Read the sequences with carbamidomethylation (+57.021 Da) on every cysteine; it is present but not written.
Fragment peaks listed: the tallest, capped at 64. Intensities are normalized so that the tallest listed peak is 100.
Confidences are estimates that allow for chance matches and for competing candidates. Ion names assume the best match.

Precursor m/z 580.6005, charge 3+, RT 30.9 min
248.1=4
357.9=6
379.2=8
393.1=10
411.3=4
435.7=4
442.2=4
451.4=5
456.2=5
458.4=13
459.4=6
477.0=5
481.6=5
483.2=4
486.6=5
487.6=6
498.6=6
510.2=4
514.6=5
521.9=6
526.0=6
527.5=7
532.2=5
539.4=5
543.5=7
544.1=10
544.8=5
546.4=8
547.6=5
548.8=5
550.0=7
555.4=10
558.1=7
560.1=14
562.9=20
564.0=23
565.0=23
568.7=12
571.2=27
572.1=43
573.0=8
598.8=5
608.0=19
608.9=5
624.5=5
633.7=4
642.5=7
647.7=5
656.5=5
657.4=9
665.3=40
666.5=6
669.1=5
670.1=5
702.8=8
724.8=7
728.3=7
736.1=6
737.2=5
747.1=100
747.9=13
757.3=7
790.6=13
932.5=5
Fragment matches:
mz,ion
458.4,y4+
572.1,y5+
757.3,y7+
379.2,y7++
608.0,y11++
665.3,y12++
747.1,y13++
790.6,y14++
248.1,b2+
526.0,b4+
393.1,b3-H2O+
573.0,y5+ 13C
Putative peptide: CSYDENTLGKNPEGR - 99%
Calculated monoisotopic mass: 1738.7581 Da; Error: +12.4 ppm; Intensity explained: 41%; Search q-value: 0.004; Observed mass: 1738.780 Da

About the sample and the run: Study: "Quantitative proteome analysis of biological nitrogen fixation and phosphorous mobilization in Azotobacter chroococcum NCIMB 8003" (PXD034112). Sample conditions: organism: Azotobacter chroococcum; strain: NCIMB 8003; material: cells. Protein digestion was performed with trypsin. Which instrument and fragmentation? Orbitrap Fusion and CID. Expect fragment mass errors of up to 0.5 m/z.